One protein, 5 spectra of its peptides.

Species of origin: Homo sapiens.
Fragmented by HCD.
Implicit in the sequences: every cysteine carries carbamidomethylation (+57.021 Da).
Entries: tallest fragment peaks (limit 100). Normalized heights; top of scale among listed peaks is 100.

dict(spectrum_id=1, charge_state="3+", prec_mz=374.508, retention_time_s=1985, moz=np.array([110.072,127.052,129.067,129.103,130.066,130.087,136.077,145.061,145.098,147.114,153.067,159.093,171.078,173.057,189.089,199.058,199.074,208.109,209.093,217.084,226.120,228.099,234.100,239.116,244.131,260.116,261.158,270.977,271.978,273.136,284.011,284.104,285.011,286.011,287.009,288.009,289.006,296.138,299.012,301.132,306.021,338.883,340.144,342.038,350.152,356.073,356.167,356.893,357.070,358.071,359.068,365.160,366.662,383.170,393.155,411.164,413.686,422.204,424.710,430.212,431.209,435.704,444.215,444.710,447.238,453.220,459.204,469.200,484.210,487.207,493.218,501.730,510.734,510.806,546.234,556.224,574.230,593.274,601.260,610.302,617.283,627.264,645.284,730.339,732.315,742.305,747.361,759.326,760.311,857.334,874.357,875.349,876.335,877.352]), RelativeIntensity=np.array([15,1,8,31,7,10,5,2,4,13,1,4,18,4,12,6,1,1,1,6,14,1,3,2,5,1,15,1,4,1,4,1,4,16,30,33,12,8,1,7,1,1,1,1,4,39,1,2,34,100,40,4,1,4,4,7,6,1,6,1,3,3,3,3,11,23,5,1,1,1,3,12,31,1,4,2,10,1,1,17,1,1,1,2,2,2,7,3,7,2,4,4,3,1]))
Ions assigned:
147.114,y1+ +K
261.158,y2+ +N
447.238,y3+ +W
610.302,y4+ +Y
747.361,y5+ +H
424.710,y6++ +T
453.220,y7++ +G
510.734,y8++ +D
217.084,b2+ +TD
129.103,y1-H2O+
130.087,y1-NH3+
244.131,y2-NH3+
430.212,y3-NH3+
593.274,y4-NH3+
730.339,y5-NH3+
444.215,y7-H2O++
444.710,y7-NH3++
501.730,y8-H2O++
199.074,b2-H2O+
189.089,a2+
296.138,int GTH
411.164,int DGTH
459.204,int GTHY
601.260,int HYWN
110.072,imm. H
136.077,imm. Y
159.093,imm. W
Shortlist: {"TDGTHYWNK": "99%"}

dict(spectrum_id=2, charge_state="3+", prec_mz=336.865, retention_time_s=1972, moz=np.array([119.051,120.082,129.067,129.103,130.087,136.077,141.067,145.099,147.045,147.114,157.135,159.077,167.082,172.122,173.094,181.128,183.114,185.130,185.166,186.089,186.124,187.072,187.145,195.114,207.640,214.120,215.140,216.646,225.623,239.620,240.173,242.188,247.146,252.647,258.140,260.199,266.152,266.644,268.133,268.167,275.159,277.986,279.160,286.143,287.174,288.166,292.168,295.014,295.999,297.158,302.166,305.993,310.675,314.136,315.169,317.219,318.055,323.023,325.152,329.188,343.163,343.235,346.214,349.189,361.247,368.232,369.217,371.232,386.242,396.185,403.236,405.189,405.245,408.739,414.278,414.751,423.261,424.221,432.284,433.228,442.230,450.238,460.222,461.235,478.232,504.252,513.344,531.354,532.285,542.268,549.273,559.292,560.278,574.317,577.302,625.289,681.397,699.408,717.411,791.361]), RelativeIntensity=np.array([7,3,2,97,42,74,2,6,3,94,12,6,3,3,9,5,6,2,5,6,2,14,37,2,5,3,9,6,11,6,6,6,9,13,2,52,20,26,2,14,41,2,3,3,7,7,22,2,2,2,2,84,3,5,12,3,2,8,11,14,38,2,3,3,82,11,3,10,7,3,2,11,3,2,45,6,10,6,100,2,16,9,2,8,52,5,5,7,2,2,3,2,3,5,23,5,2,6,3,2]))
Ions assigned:
147.114,y1+ +K
260.199,y2+ +L
361.247,y3+ +T
181.128,y3++
432.284,y4+ +A
216.646,y4++
531.354,y5+ +V
423.261,y8++ +KGE
292.168,b2+ +YK
349.189,b3+ +G
478.232,b4+ +E
239.620,b4++
577.302,b5+ +V
129.103,y1-H2O+
130.087,y1-NH3+
242.188,y2-H2O+
343.235,y3-H2O+
172.122,y3-H2O++
414.278,y4-H2O+
207.640,y4-H2O++
513.344,y5-H2O+
699.408,y7-H2O+
414.751,y8-NH3++
460.222,b4-H2O+
559.292,b5-H2O+
560.278,b5-NH3+
450.238,a4+
145.099,int AT-CO
159.077,int GE-CO
173.094,int AT
186.124,int KG
187.072,int GE
187.145,int TL-CO
215.140,int TL
268.133,int GEV-H2O
286.143,int GEV
297.158,int KGE-H2O
315.169,int KGE
136.077,imm. Y
Shortlist: {"YKGEVATLK": "99%"}

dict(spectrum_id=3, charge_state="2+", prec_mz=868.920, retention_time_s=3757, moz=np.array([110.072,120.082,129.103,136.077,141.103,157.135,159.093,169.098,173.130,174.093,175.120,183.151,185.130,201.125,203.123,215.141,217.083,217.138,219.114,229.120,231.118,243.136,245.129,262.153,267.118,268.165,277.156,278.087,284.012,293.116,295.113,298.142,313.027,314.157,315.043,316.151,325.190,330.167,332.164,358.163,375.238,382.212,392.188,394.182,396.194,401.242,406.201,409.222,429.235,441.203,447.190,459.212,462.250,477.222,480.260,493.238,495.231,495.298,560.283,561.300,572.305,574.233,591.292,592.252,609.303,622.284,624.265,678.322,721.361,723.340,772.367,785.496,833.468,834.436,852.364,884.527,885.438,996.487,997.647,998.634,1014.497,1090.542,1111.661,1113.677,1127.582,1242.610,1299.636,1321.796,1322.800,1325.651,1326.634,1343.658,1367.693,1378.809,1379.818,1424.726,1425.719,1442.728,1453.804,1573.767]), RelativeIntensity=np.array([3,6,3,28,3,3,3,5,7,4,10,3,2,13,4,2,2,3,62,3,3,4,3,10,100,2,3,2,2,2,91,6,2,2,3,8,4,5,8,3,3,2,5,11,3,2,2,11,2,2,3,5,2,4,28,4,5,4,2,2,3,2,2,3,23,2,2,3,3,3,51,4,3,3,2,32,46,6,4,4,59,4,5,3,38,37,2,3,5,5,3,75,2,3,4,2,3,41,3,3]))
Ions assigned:
175.120,y1+ +R
262.153,y2+ +S
409.222,y3+ +F
480.260,y4+ +A
609.303,y5+ +E
772.367,y6+ +Y
1014.497,y8+ +EL
1127.582,y9+ +L
1242.610,y10+ +D
1343.658,y11+ +T
1442.728,y12+ +V
1573.767,y13+ +M
295.113,b2+ +YM
394.182,b3+ +V
495.231,b4+ +T
723.340,b6+ +DL
245.129,y2-NH3+
462.250,y4-H2O+
591.292,y5-H2O+
996.487,y8-H2O+
1325.651,y11-H2O+
1326.634,y11-NH3+
1424.726,y12-H2O+
477.222,b4-H2O+
592.252,b5-H2O+
267.118,a2+
173.130,int VT-CO
201.125,int VT
203.123,int MV-CO
215.141,int LE-CO
217.083,int TD
219.114,int AF
229.120,int DL
231.118,int MV
243.136,int LE
277.156,int LY
293.116,int YE
298.142,int VTD-H2O
314.157,int MVT-H2O
316.151,int VTD
330.167,int TDL
332.164,int MVT
358.163,int DLE
406.201,int ELY
429.235,int VTDL
459.212,int TDLE
120.082,imm. F
136.077,imm. Y
1425.719,y12-H2O+ iso1
Shortlist: {"YMVTDLELYEAFSR": "99%"}

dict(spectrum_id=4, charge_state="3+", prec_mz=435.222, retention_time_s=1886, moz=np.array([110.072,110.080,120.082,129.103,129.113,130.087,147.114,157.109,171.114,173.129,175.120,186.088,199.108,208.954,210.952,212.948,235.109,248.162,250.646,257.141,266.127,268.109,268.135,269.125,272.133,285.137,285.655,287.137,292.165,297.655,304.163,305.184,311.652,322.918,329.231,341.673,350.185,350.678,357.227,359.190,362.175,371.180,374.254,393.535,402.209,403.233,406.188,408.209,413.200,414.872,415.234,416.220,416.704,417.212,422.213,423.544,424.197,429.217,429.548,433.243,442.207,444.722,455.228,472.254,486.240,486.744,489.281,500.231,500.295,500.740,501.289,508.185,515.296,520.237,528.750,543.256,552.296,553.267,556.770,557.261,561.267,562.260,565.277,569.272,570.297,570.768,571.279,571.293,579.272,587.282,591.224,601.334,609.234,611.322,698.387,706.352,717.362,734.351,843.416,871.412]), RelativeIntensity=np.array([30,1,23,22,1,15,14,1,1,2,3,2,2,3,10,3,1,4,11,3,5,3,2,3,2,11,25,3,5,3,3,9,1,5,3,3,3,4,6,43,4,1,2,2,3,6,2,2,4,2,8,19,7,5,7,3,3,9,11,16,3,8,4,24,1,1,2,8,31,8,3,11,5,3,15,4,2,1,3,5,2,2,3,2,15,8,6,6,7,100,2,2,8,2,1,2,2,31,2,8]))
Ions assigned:
147.114,y1+ +K
248.162,y2+ +T
305.184,y3+ +G
433.243,y4+ +Q
570.297,y5+ +H
285.655,y5++
359.190,y6++ +F
416.704,y7++ +D
357.227,b3+ +RSI
472.254,b4+ +D
587.282,b5+ +D
734.351,b6+ +F
871.412,b7+ +H
528.750,b9++ +QG
579.272,b10++ +T
129.103,y1-H2O+
130.087,y1-NH3+
415.234,y4-H2O+
416.220,y4-NH3+
552.296,y5-H2O+
350.185,y6-H2O++
350.678,y6-NH3++
455.228,b4-NH3+
569.272,b5-H2O+
285.137,b5-H2O++
520.237,b9-NH3++
129.113,a1+
329.231,a3+
706.352,a6+
843.416,a7+
429.217,precursor-H2O+++
429.548,precursor-NH3+++
186.088,int QG
266.127,int HQ
269.125,int QGT-H2O
287.137,int QGT
424.197,int HQGT
110.072,imm. H
120.082,imm. F
Shortlist: {"RSIDDFHQGTK": "99%"}

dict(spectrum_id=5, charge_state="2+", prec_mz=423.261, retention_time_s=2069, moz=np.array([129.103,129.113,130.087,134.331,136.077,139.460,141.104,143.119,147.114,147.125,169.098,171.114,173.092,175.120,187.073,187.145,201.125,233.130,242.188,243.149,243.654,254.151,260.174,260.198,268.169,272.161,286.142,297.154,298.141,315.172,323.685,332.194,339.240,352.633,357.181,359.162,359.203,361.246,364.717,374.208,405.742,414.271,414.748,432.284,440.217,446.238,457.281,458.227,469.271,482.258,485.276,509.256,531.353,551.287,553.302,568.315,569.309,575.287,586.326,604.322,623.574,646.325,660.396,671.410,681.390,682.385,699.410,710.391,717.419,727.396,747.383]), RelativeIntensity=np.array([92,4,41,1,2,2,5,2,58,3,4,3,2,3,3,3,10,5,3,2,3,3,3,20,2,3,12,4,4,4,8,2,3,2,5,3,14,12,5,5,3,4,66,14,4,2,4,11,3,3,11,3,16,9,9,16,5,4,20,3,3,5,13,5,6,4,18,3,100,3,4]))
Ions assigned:
147.114,y1+ +K
260.198,y2+ +L
361.246,y3+ +T
432.284,y4+ +A
531.353,y5+ +V
660.396,y6+ +E
717.419,y7+ +G
315.172,b3+ +KGE
485.276,b5+ +VA
586.326,b6+ +T
699.410,b7+ +L
129.103,y1-H2O+
130.087,y1-NH3+
242.188,y2-H2O+
414.271,y4-H2O+
169.098,b2-NH3+
297.154,b3-H2O+
298.141,b3-NH3+
568.315,b6-H2O+
682.385,b7-NH3+
457.281,a5+
671.410,a7+
414.748,precursor-NH3++
143.119,int VA-CO
171.114,int VA
173.092,int AT
187.073,int GE
254.151,int VAT-H2O
272.161,int VAT
286.142,int GEV
357.181,int GEVA
Shortlist: {"KGEVATLK": "99%"}

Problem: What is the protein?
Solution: Dihydropyrimidinase (DPYS, Q14117).

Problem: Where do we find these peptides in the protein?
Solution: RSIDDFHQGTK (78-88), YMVTDLELYEAFSR (168-181), TDGTHYWNK (279-287), YKGEVATLK (493-501), KGEVATLK (494-501).

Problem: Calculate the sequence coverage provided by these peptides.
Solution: The coverage comes to 43 of 519 residues, or 8%.